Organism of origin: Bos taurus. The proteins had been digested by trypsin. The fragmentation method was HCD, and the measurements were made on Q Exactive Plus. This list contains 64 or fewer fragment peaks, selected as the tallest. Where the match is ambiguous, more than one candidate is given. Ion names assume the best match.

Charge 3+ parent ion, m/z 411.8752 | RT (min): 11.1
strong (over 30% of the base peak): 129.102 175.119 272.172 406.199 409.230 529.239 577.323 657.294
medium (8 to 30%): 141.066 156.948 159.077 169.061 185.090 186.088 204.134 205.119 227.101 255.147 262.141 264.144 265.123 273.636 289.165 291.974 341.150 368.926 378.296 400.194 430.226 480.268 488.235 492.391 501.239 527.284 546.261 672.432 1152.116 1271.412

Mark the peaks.
y1 +R at 175.12 | y2 +P at 272.17 | y3 +H at 409.23 | y3^2 at 205.12 | y4 +A at 480.27 | y5 +P at 577.32 | y5^2 at 289.17 | b3 +NRE at 400.19 | b4 +E at 529.24 | b4^2 at 265.12 | b5 +Q at 657.29 | y2-NH3 at 255.15 | a4 at 501.24 | prec-NH3^3 at 406.20

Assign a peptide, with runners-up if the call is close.
  NREEQPAHPR - 99%

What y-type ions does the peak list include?
y1, y2, y3, y4 and y5.

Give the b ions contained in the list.
b3, b4 and b5.

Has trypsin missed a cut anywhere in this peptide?
After R2; 1 in total.

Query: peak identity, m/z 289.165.
That peak, m/z 289.165, is y5^2: the last 5 residues (PAHPR), charge 2+.